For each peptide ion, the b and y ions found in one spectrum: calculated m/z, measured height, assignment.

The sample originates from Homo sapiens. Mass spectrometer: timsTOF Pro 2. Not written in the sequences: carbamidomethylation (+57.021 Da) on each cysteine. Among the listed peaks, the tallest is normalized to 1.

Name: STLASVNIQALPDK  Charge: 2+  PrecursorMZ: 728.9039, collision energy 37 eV
302.171,0.38 [b3]  359.193,1.00 [y3]  373.208,0.61 [b4]  460.240,0.37 [b5]  472.277,0.43 [y4]  543.314,0.28 [y5]  671.372,0.72 [y6]  673.352,0.26 [b7]  784.456,0.13 [y7]  898.499,0.54 [y8]
914.494,0.24 [b9]  985.531,0.34 [b10]  997.568,0.40 [y9]  1084.600,0.17 [y10]  1098.615,0.35 [b11]  1155.637,0.25 [y11]  1268.721,0.14 [y12]

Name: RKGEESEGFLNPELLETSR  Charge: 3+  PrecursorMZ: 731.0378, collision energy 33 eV
363.199,0.31 [y3]  471.267,0.49 [b4]  472.756,0.62 [y8²⁺]  492.241,0.36 [y4]  529.777,0.49 [y9²⁺]  567.283,0.99 [b10²⁺]  600.310,0.53 [b5]  605.325,0.53 [y5]  624.304,1.00 [b11²⁺]  687.342,0.46 [b6]
718.409,0.52 [y6]  737.352,0.84 [b13²⁺]  793.894,0.27 [b14²⁺]  816.385,0.18 [b7]  847.452,0.47 [y7]  914.957,0.04 [b16²⁺]  944.505,0.38 [y8]  965.481,0.84 [b17²⁺]  1020.474,0.85 [b9]  1058.548,0.11 [y9]
1133.559,0.41 [b10]  1247.601,0.70 [b11]

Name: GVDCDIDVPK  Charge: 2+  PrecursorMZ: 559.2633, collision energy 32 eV
244.166,0.84 [y2]  272.124,0.69 [b3]  458.261,0.30 [y4]  571.345,0.61 [y5]  686.372,0.49 [y6]  775.293,0.37 [b7]  846.403,1.00 [y7]  874.361,0.16 [b8]  961.430,0.28 [y8]

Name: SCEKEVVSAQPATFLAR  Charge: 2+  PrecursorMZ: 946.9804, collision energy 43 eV
248.070,0.96 [b2]  377.113,0.28 [b3]  505.208,0.52 [b4]  506.309,0.79 [y4]  607.356,0.73 [y5]  634.250,1.00 [b5]  733.319,0.61 [b6]  775.446,0.78 [y7]  832.387,0.87 [b7]  903.505,0.67 [y8]
919.419,0.51 [b8]  974.542,0.43 [y9]  1061.574,0.51 [y10]  1118.515,0.31 [b10]  1160.642,0.49 [y11]  1388.753,0.06 [y13]

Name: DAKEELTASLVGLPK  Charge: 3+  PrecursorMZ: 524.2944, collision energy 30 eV
244.166,0.18 [y2]  394.195,0.78 [b7²⁺]  414.271,0.73 [y4]  443.274,0.37 [y9²⁺]  444.209,0.36 [b4]  513.340,0.43 [y5]  573.251,0.38 [b5]  626.424,0.30 [y6]  686.336,0.33 [b6]  713.456,1.00 [y7]
784.493,0.27 [y8]  787.383,0.34 [b7]  885.540,0.33 [y9]  945.452,0.18 [b9]  1214.626,0.22 [b12]

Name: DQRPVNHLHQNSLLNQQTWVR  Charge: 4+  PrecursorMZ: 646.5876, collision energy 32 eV
274.187,0.46 [y2]  400.194,0.40 [b3]  424.212,0.57 [b7²⁺]  460.267,0.46 [y3]  480.754,0.37 [b8²⁺]  549.284,0.36 [b9²⁺]  561.314,0.66 [y4]  596.315,0.28 [b5]  670.334,0.50 [b11²⁺]  689.373,0.20 [y5]
710.358,0.10 [b6]  713.850,0.49 [b12²⁺]  770.392,0.59 [b13²⁺]  817.432,0.30 [y6]  826.934,1.00 [b14²⁺]  847.417,0.15 [b7]  883.956,0.23 [b15²⁺]  931.474,0.23 [y7]  947.985,0.48 [b16²⁺]  960.501,0.47 [b8]
994.514,0.27 [y16²⁺]  1044.558,0.29 [y8]  1097.560,0.28 [b9]

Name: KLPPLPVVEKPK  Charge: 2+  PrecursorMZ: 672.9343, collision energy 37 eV
339.239,0.70 [b3]  372.261,0.89 [y3]  501.303,0.66 [y4]  549.376,0.96 [b5]  699.440,1.00 [y6]  796.493,0.77 [y7]  844.565,0.55 [b8]  909.577,0.73 [y8]  1006.630,0.69 [y9]  1103.682,0.57 [y10]

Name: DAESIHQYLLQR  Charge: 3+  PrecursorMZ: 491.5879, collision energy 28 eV
303.178,0.35 [y2]  416.262,0.63 [y3]  479.267,0.41 [y7²⁺]  529.346,0.39 [y4]  535.809,0.45 [y8²⁺]  579.325,0.85 [y9²⁺]  643.846,1.00 [y10²⁺]  653.289,0.26 [b6]  679.365,0.37 [y11²⁺]  692.409,0.37 [y5]
781.348,0.27 [b7]  820.468,0.50 [y6]  957.526,0.21 [y7]

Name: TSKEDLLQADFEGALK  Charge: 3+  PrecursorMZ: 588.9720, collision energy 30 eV
394.213,0.26 [b7²⁺]  446.225,0.37 [b4]  458.243,0.63 [b8²⁺]  493.761,0.66 [b9²⁺]  517.298,0.55 [y5]  546.290,0.64 [y10²⁺]  551.275,0.67 [b10²⁺]  561.251,0.87 [b5]  664.366,0.41 [y6]  674.336,0.88 [b6]
689.330,0.23 [b12²⁺]  779.393,0.38 [y7]  787.420,0.38 [b7]  850.430,1.00 [y8]  915.478,0.16 [b8]  978.489,0.41 [y9]  1091.573,0.49 [y10]

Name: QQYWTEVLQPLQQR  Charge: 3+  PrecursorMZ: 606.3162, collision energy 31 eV
321.190,0.88 [y5²⁺]  420.188,0.14 [b3]  544.320,0.36 [y4]  641.373,1.00 [y5]  769.432,0.17 [y6]  836.357,0.41 [b6]  882.516,0.17 [y7]  935.426,0.16 [b7]  1211.674,0.18 [y10]

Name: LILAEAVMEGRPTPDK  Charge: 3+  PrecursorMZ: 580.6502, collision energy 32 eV
340.259,0.96 [b3]  359.193,0.78 [y3]  557.293,0.70 [y5]  565.287,0.78 [y10²⁺]  600.806,0.88 [y11²⁺]  665.327,1.00 [y12²⁺]  700.846,0.89 [y13²⁺]  713.394,0.64 [y6]  757.388,0.70 [y14²⁺]  770.416,0.67 [y7]
813.930,0.99 [y15²⁺]  899.458,0.61 [y8]  1030.499,0.62 [y9]  1129.567,0.22 [y10]